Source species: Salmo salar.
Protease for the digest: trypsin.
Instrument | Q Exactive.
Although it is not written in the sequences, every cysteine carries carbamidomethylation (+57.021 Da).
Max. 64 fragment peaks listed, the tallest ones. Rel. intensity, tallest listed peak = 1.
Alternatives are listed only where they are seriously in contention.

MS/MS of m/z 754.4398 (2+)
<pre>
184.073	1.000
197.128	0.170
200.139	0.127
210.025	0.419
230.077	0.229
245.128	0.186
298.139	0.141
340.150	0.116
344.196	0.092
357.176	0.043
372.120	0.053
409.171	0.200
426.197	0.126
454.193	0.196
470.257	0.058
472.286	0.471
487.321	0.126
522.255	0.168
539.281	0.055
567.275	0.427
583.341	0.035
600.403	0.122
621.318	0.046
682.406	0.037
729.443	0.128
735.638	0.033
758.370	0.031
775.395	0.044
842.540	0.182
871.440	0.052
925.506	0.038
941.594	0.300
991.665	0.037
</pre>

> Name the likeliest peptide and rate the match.
[Gln->pyro-Glu]-QIDNIVLELNLLK - 99%

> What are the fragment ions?
- b5, 567.275
- y8, 941.594
- b4, 454.193
- y7, 842.540
- a2, 197.128
- y6, 729.443
- y4, 487.321
- a4, 426.197
- y5, 600.403
- b3, 340.150
- internal LELN, 470.257
- a5, 539.281
- internal ELN, 357.176

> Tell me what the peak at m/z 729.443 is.
m/z 729.443: y6, the last 6 residues (ELNLLK), charge 1+.

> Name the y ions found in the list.
y4, y5, y6, y7 and y8.

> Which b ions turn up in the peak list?
b3, b4 and b5.

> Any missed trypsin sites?
None were missed.